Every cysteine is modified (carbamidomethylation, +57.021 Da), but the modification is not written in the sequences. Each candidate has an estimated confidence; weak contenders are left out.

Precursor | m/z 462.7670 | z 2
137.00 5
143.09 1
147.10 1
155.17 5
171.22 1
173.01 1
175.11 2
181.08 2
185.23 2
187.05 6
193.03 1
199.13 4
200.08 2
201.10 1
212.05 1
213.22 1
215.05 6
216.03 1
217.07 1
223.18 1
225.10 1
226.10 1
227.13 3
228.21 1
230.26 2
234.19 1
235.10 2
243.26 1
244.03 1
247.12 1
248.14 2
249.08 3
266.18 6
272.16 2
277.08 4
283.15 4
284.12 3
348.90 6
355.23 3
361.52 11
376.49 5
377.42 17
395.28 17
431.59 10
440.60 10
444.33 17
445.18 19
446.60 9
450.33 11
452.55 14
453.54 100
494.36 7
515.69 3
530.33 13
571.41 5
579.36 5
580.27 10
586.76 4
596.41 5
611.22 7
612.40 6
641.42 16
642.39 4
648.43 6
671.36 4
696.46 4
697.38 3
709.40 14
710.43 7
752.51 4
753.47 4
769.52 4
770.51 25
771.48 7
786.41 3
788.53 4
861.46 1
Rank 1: R[Label:13C(6)15N(4)]LDVFEK[Label:13C(6)15N(2)] (0.95)
Modifications: a heavy SILAC label on R1 and a heavy SILAC label on K7; Monoisotopic mass: 923.5195 Da; Precursor error: -0.1 ppm; Protein: 26S proteasome non-ATPase regulatory subunit 1 (PSMD1, Q99460); Location: 159-165; Species: Homo sapiens
Fragment ions: y1 (155.17), b3-18 or b6-17^2 (377.42), b3 (395.28), precursor-18^2 (453.54), b4 (494.36), y4 (530.33), b5 (641.42), b5 isotope (642.39), b6-18 (752.51), b6 (770.51), b6 isotope (771.48)

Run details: Sample species: Homo sapiens. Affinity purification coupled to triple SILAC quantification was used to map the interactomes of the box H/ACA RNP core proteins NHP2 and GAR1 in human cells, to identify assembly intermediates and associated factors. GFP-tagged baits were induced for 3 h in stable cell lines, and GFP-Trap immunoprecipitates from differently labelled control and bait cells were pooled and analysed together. Conditions of this sample: strain: HEK293 Flp-In T-REx; material: GFP-Trap immunoprecipitate from whole-cell extract; treatment: doxycycline induction of GFP-tagged bait; time: 3 h induction; extract: SDS-PAGE gel slices, in-gel trypsin digest; mixed silac conditions: parental control cells (light), GFP-NHP2 (medium), GFP-GAR1 (heavy). Proteolysis was carried out with trypsin. Recorded on LTQ Orbitrap Elite. Fragment tolerance: 0.5 m/z.